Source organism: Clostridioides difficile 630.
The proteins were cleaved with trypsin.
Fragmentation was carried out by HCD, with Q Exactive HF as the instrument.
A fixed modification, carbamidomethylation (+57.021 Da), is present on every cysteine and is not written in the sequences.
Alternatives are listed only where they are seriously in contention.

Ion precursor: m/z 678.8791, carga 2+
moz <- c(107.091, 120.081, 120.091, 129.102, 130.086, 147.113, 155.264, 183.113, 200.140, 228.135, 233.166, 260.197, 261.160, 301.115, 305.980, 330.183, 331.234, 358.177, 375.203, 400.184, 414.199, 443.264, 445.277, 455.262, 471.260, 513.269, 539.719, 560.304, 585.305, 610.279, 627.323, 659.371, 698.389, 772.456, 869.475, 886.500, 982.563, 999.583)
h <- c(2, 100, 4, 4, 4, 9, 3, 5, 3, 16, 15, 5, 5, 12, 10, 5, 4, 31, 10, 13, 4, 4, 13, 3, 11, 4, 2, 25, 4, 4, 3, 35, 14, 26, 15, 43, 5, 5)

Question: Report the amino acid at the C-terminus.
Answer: K (lysine).

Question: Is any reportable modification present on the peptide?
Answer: Yes, it bears cyclisation to pyroglutamate on the N-terminus.

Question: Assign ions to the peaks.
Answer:
* 120.08 = F immonium
* 129.10 = y1-H2O
* 130.09 = y1-NH3
* 147.11 = y1
* 183.11 = a2
* 200.14 = int. LN-CO
* 228.14 = int. LN
* 233.17 = int. FL-CO
* 260.20 = y2
* 261.16 = int. FL
* 301.12 = int. DNA
* 331.23 = y3
* 358.18 = b3
* 375.20 = int. FLN
* 400.18 = int. VDNA
* 414.20 = int. DNAI
* 443.26 = a4
* 445.28 = y4
* 471.26 = b4
* 560.30 = y5
* 585.31 = b5
* 659.37 = y6
* 698.39 = b6
* 772.46 = y7
* 869.48 = y8-NH3
* 886.50 = y8
* 982.56 = y9-NH3
* 999.58 = y9

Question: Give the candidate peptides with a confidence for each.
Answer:
1. (pyro)-QVFLNLVDNAIK, firm

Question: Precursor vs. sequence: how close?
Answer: The error is -0.9 ppm relative to the theoretical m/z of 678.8797.

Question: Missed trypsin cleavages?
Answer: Missed sites: 0.

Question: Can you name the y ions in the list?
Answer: y1, y2, y3, y4, y5, y6, y7, y8 and y9.